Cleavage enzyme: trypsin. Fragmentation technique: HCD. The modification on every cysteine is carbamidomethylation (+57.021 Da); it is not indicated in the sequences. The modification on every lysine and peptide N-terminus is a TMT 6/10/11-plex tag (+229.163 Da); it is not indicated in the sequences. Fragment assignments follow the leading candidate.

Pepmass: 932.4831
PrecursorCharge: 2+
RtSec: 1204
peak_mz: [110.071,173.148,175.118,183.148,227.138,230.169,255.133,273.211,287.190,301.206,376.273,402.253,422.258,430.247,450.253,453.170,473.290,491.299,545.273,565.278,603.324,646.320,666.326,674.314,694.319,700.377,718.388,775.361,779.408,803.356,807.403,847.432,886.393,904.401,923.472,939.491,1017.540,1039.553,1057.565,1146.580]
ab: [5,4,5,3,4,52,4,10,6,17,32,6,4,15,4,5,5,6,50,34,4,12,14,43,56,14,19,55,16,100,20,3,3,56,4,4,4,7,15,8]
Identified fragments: 376.273 -> y1+ | 491.299 -> y2+ | 718.388 -> y4+ | 847.432 -> y5+ | 1057.565 -> y7+ | 287.190 -> b1+ | 450.253 -> b2+ | 565.278 -> b3+ | 694.319 -> b4+ | 807.403 -> b5+ | 1017.540 -> b7+ | 1146.580 -> b8+ | 473.290 -> y2-H2O+ | 700.377 -> y4-H2O+ | 1039.553 -> y7-H2O+ | 422.258 -> a2+ | 666.326 -> a4+ | 779.408 -> a5+ | 923.472 -> parent-H2O++ | 230.169 -> tag ion
Sequence: GYDEIPLEP[Oxidation]NDK
Certainty: 70%